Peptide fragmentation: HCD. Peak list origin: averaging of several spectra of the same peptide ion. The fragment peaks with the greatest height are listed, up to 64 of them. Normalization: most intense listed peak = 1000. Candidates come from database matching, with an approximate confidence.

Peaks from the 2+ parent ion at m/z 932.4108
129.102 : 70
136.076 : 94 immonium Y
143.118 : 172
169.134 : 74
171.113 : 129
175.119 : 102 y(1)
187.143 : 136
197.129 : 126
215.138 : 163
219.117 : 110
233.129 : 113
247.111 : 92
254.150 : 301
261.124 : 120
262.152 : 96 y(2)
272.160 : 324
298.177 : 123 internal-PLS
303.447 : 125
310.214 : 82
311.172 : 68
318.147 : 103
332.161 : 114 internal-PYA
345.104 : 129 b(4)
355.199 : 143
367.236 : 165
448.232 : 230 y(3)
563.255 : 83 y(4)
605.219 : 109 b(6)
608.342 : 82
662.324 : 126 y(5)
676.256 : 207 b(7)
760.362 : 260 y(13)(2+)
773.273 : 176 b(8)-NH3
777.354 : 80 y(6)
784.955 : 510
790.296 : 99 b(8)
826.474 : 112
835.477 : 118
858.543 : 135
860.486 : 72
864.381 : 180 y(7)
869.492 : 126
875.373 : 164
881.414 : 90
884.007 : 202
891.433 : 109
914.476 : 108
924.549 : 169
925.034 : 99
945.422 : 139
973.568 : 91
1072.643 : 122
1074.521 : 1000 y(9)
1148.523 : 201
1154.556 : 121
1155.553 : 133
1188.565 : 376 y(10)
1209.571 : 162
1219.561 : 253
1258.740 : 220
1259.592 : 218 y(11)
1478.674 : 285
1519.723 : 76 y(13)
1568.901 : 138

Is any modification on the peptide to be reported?
Yes. Modification entry: deamidation on N2.

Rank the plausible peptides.
- GN[Deamidated]GDPYANPLSDVDWSR 0.99

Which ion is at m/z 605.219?
The peak at m/z 605.219 is assigned to b(6), which represents the first 6 residues (GNGDPY), charge 1+.

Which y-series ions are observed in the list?
y1, y2, y3, y4, y5, y6, y7, y9, y10, y11 and y13.